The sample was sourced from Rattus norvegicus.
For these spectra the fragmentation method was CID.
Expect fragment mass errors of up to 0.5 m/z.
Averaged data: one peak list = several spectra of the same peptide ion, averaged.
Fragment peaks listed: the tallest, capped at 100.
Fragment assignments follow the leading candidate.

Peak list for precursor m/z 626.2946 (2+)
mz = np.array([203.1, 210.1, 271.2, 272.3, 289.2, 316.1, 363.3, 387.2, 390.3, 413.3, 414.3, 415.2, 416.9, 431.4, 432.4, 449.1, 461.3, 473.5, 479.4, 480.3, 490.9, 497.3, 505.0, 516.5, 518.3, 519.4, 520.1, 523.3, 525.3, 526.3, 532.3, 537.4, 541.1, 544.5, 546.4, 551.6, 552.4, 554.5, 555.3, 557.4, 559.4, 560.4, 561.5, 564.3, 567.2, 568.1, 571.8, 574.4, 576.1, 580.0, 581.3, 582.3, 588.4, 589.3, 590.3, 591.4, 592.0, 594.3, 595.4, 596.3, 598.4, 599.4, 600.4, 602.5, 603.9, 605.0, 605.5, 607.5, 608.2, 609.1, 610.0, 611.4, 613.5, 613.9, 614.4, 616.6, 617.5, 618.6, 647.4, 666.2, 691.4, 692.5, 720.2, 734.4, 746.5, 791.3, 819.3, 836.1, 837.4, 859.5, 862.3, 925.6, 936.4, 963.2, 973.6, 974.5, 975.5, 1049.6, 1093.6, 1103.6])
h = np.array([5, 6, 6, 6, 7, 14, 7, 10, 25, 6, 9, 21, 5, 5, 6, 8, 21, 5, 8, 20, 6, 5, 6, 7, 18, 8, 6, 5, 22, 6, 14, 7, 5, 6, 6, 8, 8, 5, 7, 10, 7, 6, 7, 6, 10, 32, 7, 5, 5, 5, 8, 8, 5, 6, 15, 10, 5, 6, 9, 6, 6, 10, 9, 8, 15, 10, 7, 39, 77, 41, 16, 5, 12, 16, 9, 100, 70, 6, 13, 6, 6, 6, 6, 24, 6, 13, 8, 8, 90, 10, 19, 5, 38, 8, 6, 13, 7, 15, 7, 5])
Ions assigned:
mz,ion
289.2,y2 +NR
390.3,y3 +T
461.3,y4 +A
532.3,y5 +A
647.4,y6 +D
734.4,y7 +S
837.4,y8 +C
936.4,y9 +V
1049.6,y10 +L
525.3,y10(2+)
203.1,b2 +AM
316.1,b3 +L
415.2,b4 +V
518.3,b5 +C
720.2,b7 +SD
791.3,b8 +A
862.3,b9 +A
271.2,y2-H2O
819.3,y8-H2O
387.2,a4
519.4,b5 M+1
Putative IDs: {"AMLVCSDAATNR": "99%"}
Calculated mass: 1250.5747 Da
Stretches of unproven order: A1-M2, N11-R12